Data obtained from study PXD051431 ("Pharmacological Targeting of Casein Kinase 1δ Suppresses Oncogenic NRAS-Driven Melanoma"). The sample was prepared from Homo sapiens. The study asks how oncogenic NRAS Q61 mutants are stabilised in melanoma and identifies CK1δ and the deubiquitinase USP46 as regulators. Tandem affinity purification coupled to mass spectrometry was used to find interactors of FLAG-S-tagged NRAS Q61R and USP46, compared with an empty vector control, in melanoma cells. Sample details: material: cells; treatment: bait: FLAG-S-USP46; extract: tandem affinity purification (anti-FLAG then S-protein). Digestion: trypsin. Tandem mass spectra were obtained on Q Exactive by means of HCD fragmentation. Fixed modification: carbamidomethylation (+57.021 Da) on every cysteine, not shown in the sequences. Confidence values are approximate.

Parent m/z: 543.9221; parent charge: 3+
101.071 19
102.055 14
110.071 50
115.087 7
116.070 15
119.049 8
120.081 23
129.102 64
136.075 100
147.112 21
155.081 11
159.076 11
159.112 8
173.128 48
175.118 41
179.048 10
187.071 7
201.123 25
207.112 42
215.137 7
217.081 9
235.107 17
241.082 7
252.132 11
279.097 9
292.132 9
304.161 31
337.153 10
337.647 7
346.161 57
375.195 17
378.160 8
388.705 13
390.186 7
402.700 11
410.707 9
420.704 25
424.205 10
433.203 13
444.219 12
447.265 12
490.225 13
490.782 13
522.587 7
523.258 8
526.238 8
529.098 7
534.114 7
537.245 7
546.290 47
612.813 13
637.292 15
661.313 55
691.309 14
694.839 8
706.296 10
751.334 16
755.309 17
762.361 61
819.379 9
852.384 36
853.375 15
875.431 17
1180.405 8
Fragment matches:
| m/z | ion |
|---|---|
| 102.055 | Imm-E |
| 110.071 | Imm-H |
| 136.075 | b2^2+ |
| 175.118 | y1 |
| 304.161 | y2 |
| 378.160 | b6^2+ |
| 390.186 | b3-H2O |
| 433.203 | y3 |
| 522.587 | precursor-CH4SO^3+ |
| 537.245 | b4 |
| 546.290 | y4 |
| 661.313 | y5 |
| 755.309 | b6 |
| 762.361 | y6 |
Peptide call: [Formyl]-NKHEAM[Oxidation]ITDLEER
Estimated probability: 0.45
Not ruled out: NK[Formyl]HEAM[Oxidation]ITDLEER 0.20; anything else 0.35